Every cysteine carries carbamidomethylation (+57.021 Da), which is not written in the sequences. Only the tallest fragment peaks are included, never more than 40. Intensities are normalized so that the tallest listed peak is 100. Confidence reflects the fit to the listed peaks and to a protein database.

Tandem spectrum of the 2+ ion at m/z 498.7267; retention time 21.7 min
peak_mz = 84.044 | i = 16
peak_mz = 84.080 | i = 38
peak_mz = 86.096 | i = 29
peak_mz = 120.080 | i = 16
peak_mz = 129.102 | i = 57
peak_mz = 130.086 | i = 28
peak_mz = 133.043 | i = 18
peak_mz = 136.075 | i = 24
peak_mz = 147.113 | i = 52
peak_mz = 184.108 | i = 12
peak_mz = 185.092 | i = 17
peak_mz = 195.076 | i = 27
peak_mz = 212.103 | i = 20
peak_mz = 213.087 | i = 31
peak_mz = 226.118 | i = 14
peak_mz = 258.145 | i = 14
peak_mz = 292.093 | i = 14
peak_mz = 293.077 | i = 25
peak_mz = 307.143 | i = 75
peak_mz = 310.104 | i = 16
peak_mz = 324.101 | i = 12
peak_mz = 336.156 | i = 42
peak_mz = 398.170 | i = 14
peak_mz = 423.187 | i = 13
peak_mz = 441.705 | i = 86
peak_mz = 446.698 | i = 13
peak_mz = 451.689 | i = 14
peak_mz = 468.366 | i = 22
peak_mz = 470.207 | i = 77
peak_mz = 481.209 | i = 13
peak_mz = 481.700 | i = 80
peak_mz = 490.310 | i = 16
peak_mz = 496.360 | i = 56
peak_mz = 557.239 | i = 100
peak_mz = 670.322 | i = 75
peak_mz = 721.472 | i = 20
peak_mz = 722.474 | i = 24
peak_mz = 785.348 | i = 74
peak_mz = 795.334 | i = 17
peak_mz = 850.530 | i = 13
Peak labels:
y1+ +K	147.113
y2+ +C	307.143
y3+ +Y	470.207
y4+ +S	557.239
y5+ +L	670.322
y6+ +D	785.348
y7++ +P	441.705
b2+ +NP	212.103
y1-H2O+	129.102
y1-NH3+	130.086
b2-NH3+	195.076
b3-NH3+	310.104
b4-NH3+	423.187
a2+	184.108
PD-CO internal	185.092
PD internal	213.087
YC internal	324.101
imm(K-NH3)	84.080
imm(L/I)	86.096
imm(C(cam))	133.043
imm(Y)	136.075
Putative peptide: NPDLSYCK
Match confidence: 0.99
Not ruled out: none close
Molecular formula: C42H65N11O15S
Cleavages seen: 7 of 7

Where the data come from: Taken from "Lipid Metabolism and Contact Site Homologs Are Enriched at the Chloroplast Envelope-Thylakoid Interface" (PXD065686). Source species: Lathyrus oleraceus. Experimental condition: material: chloroplast membrane fraction; extract: sucrose gradient membrane fraction, in-gel tryptic digest. The digest was prepared with trypsin. For these measurements the instrument was Orbitrap Eclipse.